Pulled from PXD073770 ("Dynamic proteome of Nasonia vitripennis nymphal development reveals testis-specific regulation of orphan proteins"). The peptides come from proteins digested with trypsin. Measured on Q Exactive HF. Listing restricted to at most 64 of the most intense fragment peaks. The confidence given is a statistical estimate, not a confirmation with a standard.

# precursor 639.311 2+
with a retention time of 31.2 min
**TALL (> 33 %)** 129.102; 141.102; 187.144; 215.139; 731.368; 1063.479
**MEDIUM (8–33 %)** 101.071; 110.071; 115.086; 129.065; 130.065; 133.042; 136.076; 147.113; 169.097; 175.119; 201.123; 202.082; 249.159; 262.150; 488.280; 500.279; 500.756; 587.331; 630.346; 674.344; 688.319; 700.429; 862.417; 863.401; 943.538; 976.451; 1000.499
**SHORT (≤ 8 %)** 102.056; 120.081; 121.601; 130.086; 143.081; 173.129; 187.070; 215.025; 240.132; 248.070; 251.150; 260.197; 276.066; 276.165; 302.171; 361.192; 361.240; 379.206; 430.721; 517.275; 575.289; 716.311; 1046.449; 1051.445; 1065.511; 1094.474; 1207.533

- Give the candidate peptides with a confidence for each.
  TLSNMGSSPVER
Certainty: 99%

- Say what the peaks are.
  175.12 y1 +R, 500.28 y4 +PVE, 674.34 y6 +SS, 731.37 y7 +G, 976.45 y9 +NM, 1063.48 y10 +S, 215.14 b2 +TL, 302.17 b3 +S, 1046.45 y10-NH3, 187.14 a2, 102.06 imm E

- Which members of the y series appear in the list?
  y1, y4, y6, y7, y9 and y10.